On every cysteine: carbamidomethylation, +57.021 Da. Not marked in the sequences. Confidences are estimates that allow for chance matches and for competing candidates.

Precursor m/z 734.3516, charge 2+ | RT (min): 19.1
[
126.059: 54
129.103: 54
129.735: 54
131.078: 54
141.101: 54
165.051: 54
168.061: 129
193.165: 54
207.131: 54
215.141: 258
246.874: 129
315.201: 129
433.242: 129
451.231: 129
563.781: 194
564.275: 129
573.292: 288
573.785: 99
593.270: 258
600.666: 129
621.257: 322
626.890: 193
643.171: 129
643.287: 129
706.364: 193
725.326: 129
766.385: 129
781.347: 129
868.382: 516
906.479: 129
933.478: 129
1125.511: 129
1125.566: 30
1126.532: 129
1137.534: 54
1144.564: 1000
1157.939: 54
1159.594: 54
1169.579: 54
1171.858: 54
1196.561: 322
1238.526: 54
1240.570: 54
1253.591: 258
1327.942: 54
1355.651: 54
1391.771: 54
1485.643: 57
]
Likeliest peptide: LTGAGSLSSTCTNAK, fairly high
Monoisotopic mass: 1466.7035 Da; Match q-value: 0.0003; Source protein: Exopolygalacturonase (CEY00_Acc33084, A0A2R6P4B4); Protein positions: 396-410; Measured neutral mass: 1466.689 Da
Peak annotations: 433.24 is y4 | 593.27 is y5 | 781.35 is y7 | 868.38 is y8 | 1125.51 is y11 | 1196.56 is y12 | 1253.59 is y13 | 215.14 is b2 | 129.10 is y1-H2O

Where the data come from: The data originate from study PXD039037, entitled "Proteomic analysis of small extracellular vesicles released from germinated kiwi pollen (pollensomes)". The sample originates from Actinidia chinensis. Recorded for this sample: material: extracellular vesicles from pollen; treatment: germinated pollen; medium: germination medium (10% sucrose, boric acid, calcium nitrate). The proteins underwent trypsin digestion. The measurements were made on TripleTOF 6600.